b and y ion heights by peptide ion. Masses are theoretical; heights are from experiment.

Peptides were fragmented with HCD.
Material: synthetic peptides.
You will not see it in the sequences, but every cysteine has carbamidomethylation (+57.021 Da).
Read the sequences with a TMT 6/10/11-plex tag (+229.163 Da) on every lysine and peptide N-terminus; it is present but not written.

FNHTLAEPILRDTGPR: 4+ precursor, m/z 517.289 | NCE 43
175.119;0.14 y1|272.172;0.04 y2|314.674;0.32 b3^2|
329.193;0.07 y3|342.201;0.19 y9^3|365.198;0.17 b4^2|
377.239;0.29 b1|407.730;0.04 y7^2|421.740;0.02 b5^2|
430.241;0.68 y4|457.258;0.03 b6^2|491.282;1.00 b2|
512.799;0.50 y9^2|521.780;0.02 b7^2|545.268;0.09 y5|
577.320;0.05 y10^2|612.838;0.22 y11^2|628.340;0.09 b3|
669.380;0.12 y12^2|719.904;0.05 y13^2|729.388;0.01 b4|
1024.590;0.01 y9

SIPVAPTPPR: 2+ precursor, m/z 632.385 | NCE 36
175.119;0.14 y1|272.172;0.03 y2|317.202;0.50 b1|
369.224;0.13 y3|430.286;0.46 b2|470.272;0.01 y4|
527.339;0.03 b3|567.325;0.10 y5|626.407;0.21 b4|
638.362;0.11 y6|697.445;0.37 b5|737.430;0.05 y7|
794.497;0.02 b6|834.483;1.00 y8|895.545;0.16 b7|
947.567;0.13 y9

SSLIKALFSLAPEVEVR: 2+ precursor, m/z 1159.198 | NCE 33
175.119;0.64 y1|274.187;1.00 y2|317.202;0.19 b1|
403.230;0.17 y3|404.234;0.26 b2|502.298;0.53 y4|
517.318;0.52 b3|630.402;0.54 b4|659.929;0.09 b8^2|
703.445;0.16 b9^2|728.394;0.91 y6|759.987;0.18 b10^2|
795.505;0.64 b11^2|799.431;0.53 y7|844.032;0.03 b12^2|
844.501;0.31 y13^2|901.043;0.23 y14^2|908.553;0.19 b13^2|
912.515;0.23 y8|957.585;0.21 y15^2|958.087;0.28 b14^2|
987.660;0.85 b5|999.547;0.57 y9|1001.101;0.30 y16^2|
1022.608;0.23 b15^2|1058.697;0.62 b6|1072.143;0.17 b16^2|
1146.615;0.60 y10|1171.781;0.53 b7|1259.699;0.53 y11|
1318.850;0.38 b8|1330.737;0.73 y12|1405.882;0.27 b9|
1518.966;0.27 b10|1590.003;0.68 b11|1687.994;0.38 y13|
1801.078;0.13 y14|1816.098;0.11 b13|1914.163;0.06 y15|
1915.167;0.07 b14

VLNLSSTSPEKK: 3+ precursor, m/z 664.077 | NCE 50
329.239;1.00 b1|367.270;0.03 y2^2|376.276;0.32 y1|
442.323;0.51 b2|480.318;0.04 y4^2|523.834;0.02 y5^2|
556.366;0.85 b3|574.358;0.01 y6^2|669.450;0.17 b4|
733.534;0.08 y2|756.482;0.12 b5|843.514;0.05 b6|
862.576;0.02 y3|944.561;0.02 b7|959.629;0.09 y4|
1031.593;0.01 b8|1046.661;0.03 y5|1234.741;0.01 y7|
1321.773;0.01 y8

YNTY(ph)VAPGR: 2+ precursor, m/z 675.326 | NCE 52
175.119;1.00 y1|232.140;0.13 y2|329.193;0.74 y3|
393.234;0.49 b1|400.230;0.30 y4|499.299;0.10 y5|
507.276;0.62 b2|608.324;0.68 b3|742.328;0.04 y6|
851.354;0.10 b4

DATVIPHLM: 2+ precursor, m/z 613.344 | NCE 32
263.142;0.02 y2|345.197;0.01 b1|400.201;0.06 y3|
416.234;0.01 b2|482.277;0.37 b7^2|497.254;0.20 y4|
517.282;0.07 b3|538.819;0.07 b8^2|616.350;0.62 b4|
729.434;1.00 b5|826.487;0.02 b6|963.546;0.02 b7

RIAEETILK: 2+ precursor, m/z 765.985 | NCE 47
376.276;0.98 y1|386.271;1.00 b1|414.742;0.08 b5^2|
465.266;0.05 b6^2|489.360;0.47 y2|499.355;0.13 b2|
570.393;0.11 b3|602.444;0.15 y3|699.435;0.34 b4|
703.492;0.13 y4|828.478;0.24 b5|832.534;0.07 y5|
929.525;0.12 b6|961.577;0.03 y6|1032.614;0.06 y7|
1042.609;0.08 b7|1145.698;0.05 y8|1155.693;0.08 b8

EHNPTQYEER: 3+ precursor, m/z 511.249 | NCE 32
175.119;0.15 y1|248.639;0.20 b2^2|304.162;0.25 y2|
305.661;1.00 b3^2|354.187;0.14 b4^2|359.213;0.21 b1|
404.711;0.13 b5^2|433.204;0.10 y3|461.717;0.37 y7^2|
468.740;0.06 b6^2|496.272;0.75 b2|518.738;0.02 y8^2|
596.267;0.41 y4|610.315;0.68 b3|724.326;0.62 y5|
825.374;0.35 y6|922.427;0.51 y7